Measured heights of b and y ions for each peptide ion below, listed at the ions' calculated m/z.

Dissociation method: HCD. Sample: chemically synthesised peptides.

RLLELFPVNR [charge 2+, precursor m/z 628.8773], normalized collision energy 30
m/z: 175.119, int: 74, annotation: y1; m/z: 289.162, int: 4, annotation: y2; m/z: 485.283, int: 25, annotation: y4; m/z: 512.319, int: 45, annotation: b4; m/z: 625.403, int: 27, annotation: b5; m/z: 632.352, int: 22, annotation: y5; m/z: 745.436, int: 45, annotation: y6; m/z: 772.472, int: 100, annotation: b6; m/z: 874.478, int: 24, annotation: y7; m/z: 968.593, int: 34, annotation: b8;
m/z: 987.562, int: 23, annotation: y8; m/z: 1082.636, int: 56, annotation: b9; m/z: 1100.646, int: 60, annotation: y9

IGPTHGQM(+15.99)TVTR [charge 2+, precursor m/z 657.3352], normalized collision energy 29
m/z: 171.113, int: 3, annotation: b2; m/z: 175.119, int: 10, annotation: y1; m/z: 268.166, int: 2, annotation: b3; m/z: 276.167, int: 5, annotation: y2; m/z: 369.213, int: 2, annotation: b4; m/z: 375.235, int: 3, annotation: y3; m/z: 473.232, int: 37, annotation: y8++; m/z: 476.283, int: 4, annotation: y4; m/z: 506.272, int: 21, annotation: b5; m/z: 523.756, int: 5, annotation: y9++;
m/z: 563.294, int: 9, annotation: b6; m/z: 572.282, int: 93, annotation: y10++; m/z: 600.793, int: 100, annotation: y11++; m/z: 623.318, int: 4, annotation: y5; m/z: 691.352, int: 4, annotation: b7; m/z: 751.377, int: 6, annotation: y6; m/z: 808.398, int: 38, annotation: y7; m/z: 838.388, int: 2, annotation: b8; m/z: 939.435, int: 1, annotation: b9; m/z: 945.457, int: 18, annotation: y8;
m/z: 1038.504, int: 2, annotation: b10; m/z: 1046.505, int: 6, annotation: y9; m/z: 1139.551, int: 2, annotation: b11; m/z: 1143.557, int: 1, annotation: y10

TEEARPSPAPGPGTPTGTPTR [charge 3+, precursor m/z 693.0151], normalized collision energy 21
m/z: 175.119, int: 1, annotation: y1; m/z: 231.098, int: 6, annotation: b2; m/z: 360.140, int: 1, annotation: b3; m/z: 365.198, int: 29, annotation: y7++; m/z: 373.219, int: 3, annotation: y3; m/z: 415.722, int: 3, annotation: y8++; m/z: 434.712, int: 1, annotation: b8++; m/z: 470.230, int: 7, annotation: b9++; m/z: 474.267, int: 1, annotation: y4; m/z: 492.759, int: 23, annotation: y10++;
m/z: 518.757, int: 6, annotation: b10++; m/z: 531.289, int: 3, annotation: y5; m/z: 547.267, int: 10, annotation: b11++; m/z: 569.796, int: 100, annotation: y12++; m/z: 587.278, int: 5, annotation: b5; m/z: 595.794, int: 3, annotation: b12++; m/z: 624.304, int: 6, annotation: b13++; m/z: 632.336, int: 2, annotation: y6; m/z: 653.841, int: 4, annotation: y14++; m/z: 674.828, int: 38, annotation: b14++;
m/z: 684.331, int: 3, annotation: b6; m/z: 723.355, int: 1, annotation: b15++; m/z: 729.389, int: 47, annotation: y7; m/z: 745.884, int: 5, annotation: y16++; m/z: 771.363, int: 2, annotation: b7; m/z: 773.878, int: 2, annotation: b16++; m/z: 802.389, int: 1, annotation: b17++; m/z: 823.934, int: 1, annotation: y17++; m/z: 830.437, int: 3, annotation: y8; m/z: 852.913, int: 1, annotation: b18++;
m/z: 859.453, int: 3, annotation: y18++; m/z: 887.458, int: 2, annotation: y9; m/z: 923.974, int: 7, annotation: y19++; m/z: 939.453, int: 54, annotation: b9; m/z: 984.511, int: 5, annotation: y10; m/z: 1041.532, int: 4, annotation: y11; m/z: 1093.527, int: 11, annotation: b11; m/z: 1138.585, int: 3, annotation: y12; m/z: 1247.601, int: 1, annotation: b13; m/z: 1348.649, int: 7, annotation: b14

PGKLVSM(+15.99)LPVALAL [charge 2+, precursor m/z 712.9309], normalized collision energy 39
m/z: 132.102, int: 100, annotation: y1; m/z: 155.081, int: 33, annotation: b2; m/z: 203.139, int: 97, annotation: y2; m/z: 283.176, int: 68, annotation: b3; m/z: 396.261, int: 40, annotation: b4; m/z: 421.744, int: 48, annotation: b8++; m/z: 470.270, int: 33, annotation: b9++; m/z: 495.329, int: 66, annotation: b5; m/z: 519.804, int: 17, annotation: b10++; m/z: 555.323, int: 18, annotation: b11++;
m/z: 582.361, int: 35, annotation: b6; m/z: 729.396, int: 30, annotation: b7; m/z: 842.480, int: 82, annotation: b8; m/z: 843.501, int: 24, annotation: y8; m/z: 1109.639, int: 44, annotation: b11

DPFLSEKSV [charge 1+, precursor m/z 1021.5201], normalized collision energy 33
m/z: 213.087, int: 23, annotation: b2; m/z: 333.213, int: 22, annotation: y3; m/z: 360.155, int: 100, annotation: b3; m/z: 462.256, int: 6, annotation: y4; m/z: 473.239, int: 26, annotation: b4; m/z: 549.288, int: 19, annotation: y5; m/z: 560.271, int: 20, annotation: b5; m/z: 662.372, int: 6, annotation: y6; m/z: 689.314, int: 9, annotation: b6; m/z: 809.440, int: 4, annotation: y7;
m/z: 904.441, int: 10, annotation: b8; m/z: 906.493, int: 28, annotation: y8

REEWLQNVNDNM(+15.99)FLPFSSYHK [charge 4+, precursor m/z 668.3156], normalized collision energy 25
m/z: 147.113, int: 5, annotation: y1; m/z: 284.172, int: 7, annotation: y2; m/z: 286.151, int: 2, annotation: b2; m/z: 301.140, int: 10, annotation: b4++; m/z: 357.682, int: 21, annotation: b5++; m/z: 415.194, int: 11, annotation: b3; m/z: 421.711, int: 20, annotation: b6++; m/z: 433.214, int: 27, annotation: y7++; m/z: 447.235, int: 2, annotation: y3; m/z: 478.733, int: 25, annotation: b7++;
m/z: 489.756, int: 2, annotation: y8++; m/z: 528.267, int: 22, annotation: b8++; m/z: 534.267, int: 5, annotation: y4; m/z: 563.290, int: 3, annotation: y9++; m/z: 572.268, int: 2, annotation: y14+++; m/z: 585.289, int: 10, annotation: b9++; m/z: 601.273, int: 78, annotation: b4; m/z: 621.299, int: 9, annotation: y5; m/z: 636.808, int: 3, annotation: y10++; m/z: 652.969, int: 3, annotation: y16+++;
m/z: 693.829, int: 9, annotation: y11++; m/z: 714.357, int: 73, annotation: b5; m/z: 751.343, int: 13, annotation: y12++; m/z: 768.367, int: 9, annotation: y6; m/z: 773.341, int: 11, annotation: b12++; m/z: 808.364, int: 67, annotation: y13++; m/z: 842.416, int: 30, annotation: b6; m/z: 857.898, int: 17, annotation: y14++; m/z: 865.420, int: 100, annotation: y7; m/z: 914.920, int: 34, annotation: y15++;
m/z: 956.458, int: 32, annotation: b7; m/z: 978.504, int: 9, annotation: y8; m/z: 978.949, int: 7, annotation: y16++; m/z: 1055.527, int: 4, annotation: b8; m/z: 1125.573, int: 6, annotation: y9; m/z: 1272.608, int: 3, annotation: y10

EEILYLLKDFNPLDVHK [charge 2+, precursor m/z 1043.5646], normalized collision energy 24
m/z: 284.172, int: 68, annotation: y2; m/z: 372.177, int: 24, annotation: b3; m/z: 383.240, int: 88, annotation: y3; m/z: 485.261, int: 32, annotation: b4; m/z: 485.261, int: 32, annotation: y8++; m/z: 648.324, int: 24, annotation: b5; m/z: 708.404, int: 49, annotation: y6; m/z: 761.408, int: 68, annotation: b6; m/z: 801.438, int: 24, annotation: y13++; m/z: 857.980, int: 23, annotation: y14++;
m/z: 874.492, int: 38, annotation: b7; m/z: 969.515, int: 42, annotation: y8; m/z: 970.512, int: 85, annotation: b16++; m/z: 979.043, int: 18, annotation: y16++; m/z: 1084.542, int: 84, annotation: y9; m/z: 1117.614, int: 27, annotation: b9; m/z: 1212.637, int: 100, annotation: y10; m/z: 1325.721, int: 31, annotation: y11; m/z: 1378.725, int: 43, annotation: b11; m/z: 1438.805, int: 21, annotation: y12;
m/z: 1588.862, int: 21, annotation: b13; m/z: 1703.889, int: 35, annotation: b14; m/z: 1802.958, int: 32, annotation: b15

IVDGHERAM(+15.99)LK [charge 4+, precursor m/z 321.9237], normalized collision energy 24
m/z: 147.113, int: 3, annotation: y1; m/z: 213.160, int: 1, annotation: b2; m/z: 260.197, int: 2, annotation: y2; m/z: 300.829, int: 3, annotation: y7+++; m/z: 319.836, int: 7, annotation: y8+++; m/z: 358.178, int: 22, annotation: y9+++; m/z: 382.210, int: 5, annotation: y6++; m/z: 391.201, int: 25, annotation: y10+++; m/z: 450.740, int: 7, annotation: y7++; m/z: 479.250, int: 45, annotation: y8++;
m/z: 513.245, int: 1, annotation: b9++; m/z: 536.764, int: 100, annotation: y9++; m/z: 634.370, int: 1, annotation: y5; m/z: 763.413, int: 1, annotation: y6

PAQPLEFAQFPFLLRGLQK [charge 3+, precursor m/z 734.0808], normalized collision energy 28
m/z: 147.113, int: 6, annotation: y1; m/z: 169.097, int: 14, annotation: b2; m/z: 297.156, int: 49, annotation: b3; m/z: 536.337, int: 11, annotation: y9++; m/z: 601.378, int: 4, annotation: y5; m/z: 609.872, int: 5, annotation: y10++; m/z: 636.335, int: 5, annotation: b6; m/z: 673.901, int: 5, annotation: y11++; m/z: 709.419, int: 7, annotation: y12++; m/z: 782.954, int: 12, annotation: y13++;
m/z: 847.475, int: 8, annotation: y14++; m/z: 878.483, int: 6, annotation: b15++; m/z: 904.017, int: 4, annotation: y15++; m/z: 952.543, int: 100, annotation: y16++; m/z: 982.499, int: 6, annotation: b9; m/z: 1016.573, int: 8, annotation: y17++; m/z: 1052.091, int: 6, annotation: y18++; m/z: 1071.667, int: 17, annotation: y9; m/z: 1129.568, int: 4, annotation: b10; m/z: 1218.736, int: 4, annotation: y10

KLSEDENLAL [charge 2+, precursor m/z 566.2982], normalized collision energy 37
m/z: 132.102, int: 48, annotation: y1; m/z: 203.139, int: 30, annotation: y2; m/z: 242.186, int: 7, annotation: b2; m/z: 329.218, int: 5, annotation: b3; m/z: 408.690, int: 1, annotation: b7++; m/z: 430.266, int: 2, annotation: y4; m/z: 458.261, int: 7, annotation: b4; m/z: 465.232, int: 1, annotation: b8++; m/z: 573.288, int: 24, annotation: b5; m/z: 674.336, int: 3, annotation: y6;
m/z: 702.330, int: 32, annotation: b6; m/z: 816.373, int: 100, annotation: b7; m/z: 929.457, int: 26, annotation: b8; m/z: 1000.495, int: 4, annotation: b9

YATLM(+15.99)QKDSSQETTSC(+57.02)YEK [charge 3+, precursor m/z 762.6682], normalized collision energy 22
m/z: 147.113, int: 12, annotation: y1; m/z: 235.108, int: 54, annotation: b2; m/z: 336.155, int: 31, annotation: b3; m/z: 449.239, int: 13, annotation: b4; m/z: 571.263, int: 17, annotation: b10++; m/z: 596.275, int: 14, annotation: b5; m/z: 599.249, int: 10, annotation: y4; m/z: 635.293, int: 38, annotation: b11++; m/z: 686.281, int: 40, annotation: y5; m/z: 699.814, int: 48, annotation: b12++;
m/z: 724.333, int: 11, annotation: b6; m/z: 750.338, int: 32, annotation: b13++; m/z: 781.836, int: 13, annotation: y13++; m/z: 787.329, int: 64, annotation: y6; m/z: 845.865, int: 24, annotation: y14++; m/z: 888.377, int: 100, annotation: y7; m/z: 919.383, int: 96, annotation: y15++; m/z: 975.925, int: 51, annotation: y16++; m/z: 1017.419, int: 78, annotation: y8; m/z: 1026.448, int: 82, annotation: y17++;
m/z: 1061.967, int: 27, annotation: y18++; m/z: 1070.446, int: 12, annotation: b18++; m/z: 1145.478, int: 18, annotation: y9

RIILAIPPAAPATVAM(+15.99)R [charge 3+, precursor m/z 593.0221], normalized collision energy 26
m/z: 175.119, int: 3, annotation: y1; m/z: 284.202, int: 1, annotation: b5++; m/z: 340.745, int: 2, annotation: b6++; m/z: 381.202, int: 29, annotation: y7++; m/z: 389.271, int: 8, annotation: b7++; m/z: 393.191, int: 3, annotation: y3; m/z: 416.721, int: 5, annotation: y8++; m/z: 437.797, int: 4, annotation: b8++; m/z: 473.316, int: 3, annotation: b9++; m/z: 496.361, int: 1, annotation: b4;
m/z: 500.766, int: 4, annotation: y10++; m/z: 508.834, int: 3, annotation: b10++; m/z: 549.292, int: 100, annotation: y11++; m/z: 557.361, int: 1, annotation: b11++; m/z: 567.398, int: 13, annotation: b5; m/z: 593.308, int: 64, annotation: y5; m/z: 664.345, int: 5, annotation: y6; m/z: 680.482, int: 95, annotation: b6; m/z: 761.397, int: 34, annotation: y7; m/z: 832.435, int: 10, annotation: y8;
m/z: 903.472, int: 4, annotation: y9; m/z: 945.624, int: 5, annotation: b9; m/z: 1000.524, int: 15, annotation: y10; m/z: 1016.661, int: 18, annotation: b10; m/z: 1097.577, int: 3, annotation: y11